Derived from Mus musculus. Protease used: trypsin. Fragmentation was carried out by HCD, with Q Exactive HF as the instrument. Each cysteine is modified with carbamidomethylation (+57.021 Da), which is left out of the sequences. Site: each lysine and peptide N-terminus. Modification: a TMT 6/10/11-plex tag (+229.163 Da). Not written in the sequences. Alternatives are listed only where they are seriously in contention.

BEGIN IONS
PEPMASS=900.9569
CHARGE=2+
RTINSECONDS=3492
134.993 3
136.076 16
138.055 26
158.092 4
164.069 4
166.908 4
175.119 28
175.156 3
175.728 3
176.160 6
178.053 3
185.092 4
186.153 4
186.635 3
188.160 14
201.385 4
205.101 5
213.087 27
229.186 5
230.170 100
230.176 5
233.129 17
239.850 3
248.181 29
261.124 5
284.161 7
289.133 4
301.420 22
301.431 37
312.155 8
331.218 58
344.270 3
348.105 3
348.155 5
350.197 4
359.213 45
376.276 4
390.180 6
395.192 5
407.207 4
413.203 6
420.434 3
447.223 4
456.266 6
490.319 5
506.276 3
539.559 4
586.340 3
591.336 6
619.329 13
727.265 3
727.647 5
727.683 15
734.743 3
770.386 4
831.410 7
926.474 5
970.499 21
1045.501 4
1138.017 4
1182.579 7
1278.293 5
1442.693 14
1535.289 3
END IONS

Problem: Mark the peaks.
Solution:
ion	m/z
y1 +R	175.119
y3 +TM	407.207
y4 +V	506.276
y6 +YT	770.386
y8 +VT	970.499
y10 +PD	1182.579
y12 +PY	1442.693
b1 +E	359.213
b2 +P	456.266
b3 +Y	619.329
b5 +PD	831.410
y1-NH3	158.092
y2-NH3	289.133
y3-NH3	390.180
a1	331.218
a3	591.336
internal PDV	312.155
internal PDVT	413.203
Y immonium	136.076
whole tag	230.170

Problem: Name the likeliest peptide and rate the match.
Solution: EPYPDVTYTVTMR
Confidence: 99%

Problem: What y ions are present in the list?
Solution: y1, y3, y4, y6, y8, y10 and y12.

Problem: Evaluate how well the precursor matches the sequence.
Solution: Using the theoretical m/z of 900.9556, one obtains an error of +1.4 ppm.

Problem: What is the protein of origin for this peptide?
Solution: Neuronal acetylcholine receptor subunit alpha-7 (Chrna7, P49582), residues 215 to 227.

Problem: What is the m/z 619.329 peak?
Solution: m/z 619.329 = b3; the first 3 residues (EPY), charge 1+.